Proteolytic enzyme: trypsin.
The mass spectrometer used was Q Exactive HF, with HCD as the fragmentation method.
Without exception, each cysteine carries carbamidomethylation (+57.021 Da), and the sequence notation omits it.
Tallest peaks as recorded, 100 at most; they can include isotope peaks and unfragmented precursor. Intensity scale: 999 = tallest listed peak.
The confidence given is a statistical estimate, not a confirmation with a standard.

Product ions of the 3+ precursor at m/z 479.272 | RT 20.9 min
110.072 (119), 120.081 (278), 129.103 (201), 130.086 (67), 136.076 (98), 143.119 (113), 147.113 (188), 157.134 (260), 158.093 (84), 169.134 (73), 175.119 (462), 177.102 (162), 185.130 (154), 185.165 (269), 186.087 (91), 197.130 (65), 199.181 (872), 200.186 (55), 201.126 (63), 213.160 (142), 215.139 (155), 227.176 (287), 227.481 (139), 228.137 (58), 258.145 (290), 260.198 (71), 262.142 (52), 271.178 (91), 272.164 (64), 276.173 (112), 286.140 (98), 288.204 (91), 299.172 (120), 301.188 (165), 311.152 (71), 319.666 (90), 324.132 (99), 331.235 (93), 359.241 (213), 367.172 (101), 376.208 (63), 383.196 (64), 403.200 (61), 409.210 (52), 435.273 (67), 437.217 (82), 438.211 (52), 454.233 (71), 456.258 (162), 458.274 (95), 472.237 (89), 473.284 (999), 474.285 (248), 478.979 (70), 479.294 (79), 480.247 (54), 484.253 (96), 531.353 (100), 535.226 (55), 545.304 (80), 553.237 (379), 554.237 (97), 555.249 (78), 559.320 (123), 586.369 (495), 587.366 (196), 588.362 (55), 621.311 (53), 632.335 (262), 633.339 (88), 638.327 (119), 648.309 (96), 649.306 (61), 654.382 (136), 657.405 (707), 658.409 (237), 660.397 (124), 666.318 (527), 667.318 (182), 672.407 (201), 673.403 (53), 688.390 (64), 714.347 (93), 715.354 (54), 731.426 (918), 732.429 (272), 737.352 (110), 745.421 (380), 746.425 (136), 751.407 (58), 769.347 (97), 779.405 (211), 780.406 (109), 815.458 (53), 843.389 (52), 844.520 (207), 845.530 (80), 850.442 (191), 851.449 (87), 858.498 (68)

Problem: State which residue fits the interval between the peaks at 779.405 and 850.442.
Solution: Observed 71.037, residue mass 71.037, matched to alanine (A).

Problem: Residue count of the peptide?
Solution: Length: 13 residues.

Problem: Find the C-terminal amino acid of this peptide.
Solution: Arginine (R)

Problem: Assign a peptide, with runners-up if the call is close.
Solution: TQHADLLAINAIR (secure)

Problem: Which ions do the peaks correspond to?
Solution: 110.072 (immonium H) | 158.093 (y1-NH3+) | 175.119 (y1+) | 271.178 (y2-NH3+) | 288.204 (y2+) | 299.172 (internal AIN) | 324.132 (internal HAD) | 359.241 (y3+) | 367.172 (b3+) | 437.217 (internal HADL) | 438.211 (b4+) | 456.258 (y4-NH3+) | 473.284 (y4+) | 474.285 (y4+ isotope) | 535.226 (b5-H2O+) | 553.237 (b5+) | 554.237 (b5+ isotope) | 586.369 (y5+) | 638.327 (a6+) | 648.309 (b6-H2O+) | 649.306 (b6-H2O+ isotope) | 657.405 (y6+) | 658.409 (y6+ isotope) | 666.318 (b6+) | 667.318 (b6+ isotope) | 751.407 (a7+) | 779.405 (b7+) | 780.406 (b7+ isotope) | 850.442 (b8+) | 851.449 (b8+ isotope)